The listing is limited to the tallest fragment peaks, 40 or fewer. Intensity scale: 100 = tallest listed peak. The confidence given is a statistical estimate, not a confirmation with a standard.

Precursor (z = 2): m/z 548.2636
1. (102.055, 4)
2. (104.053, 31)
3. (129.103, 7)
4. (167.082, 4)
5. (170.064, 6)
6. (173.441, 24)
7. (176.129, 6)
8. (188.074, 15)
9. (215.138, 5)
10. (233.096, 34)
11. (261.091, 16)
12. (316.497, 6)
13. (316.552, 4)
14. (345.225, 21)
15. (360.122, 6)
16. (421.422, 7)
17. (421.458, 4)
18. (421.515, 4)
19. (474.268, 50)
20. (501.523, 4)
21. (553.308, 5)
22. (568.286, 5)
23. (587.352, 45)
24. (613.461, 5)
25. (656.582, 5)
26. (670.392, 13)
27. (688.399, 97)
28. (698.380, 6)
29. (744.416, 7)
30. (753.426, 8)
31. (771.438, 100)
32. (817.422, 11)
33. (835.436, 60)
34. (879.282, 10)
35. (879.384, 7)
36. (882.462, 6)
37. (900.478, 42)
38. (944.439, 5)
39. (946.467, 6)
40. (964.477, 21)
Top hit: MEM(+15.99)TLERAV
Match confidence: 0.99
Lower-ranked matches: -
PTMs: oxidation on M3; Chemical formula: C44H78N12O16S2; Calculated monoisotopic mass: 1094.5100 Da; Backbone bonds with an ion: 6 of 8; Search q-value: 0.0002; Source protein: Plakophilin-2 (PKP2, Q99959); Position in protein: 349-357; Observed mass: 1094.513 Da; Residues the ladder does not order: R7-V9
Annotation:
y7-CH4SO	771.438
y6	688.399
y7	835.436
y4	474.268
y5	587.352
y8-CH4SO	900.478
a2	233.096
imm M	104.053
y8	964.477
y3	345.225
b2	261.091
y6-H2O	670.392
y7-H2O	817.422
y8-H2O	946.467
int(TL)	215.138
imm E	102.055

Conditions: Sample organism: Homo sapiens. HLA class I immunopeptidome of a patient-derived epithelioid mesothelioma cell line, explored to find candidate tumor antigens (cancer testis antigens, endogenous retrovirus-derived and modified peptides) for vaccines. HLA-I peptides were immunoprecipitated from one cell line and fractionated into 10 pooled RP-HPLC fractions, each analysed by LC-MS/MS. Sample preparation did not include digestion with a protease. Acquired on Orbitrap Fusion.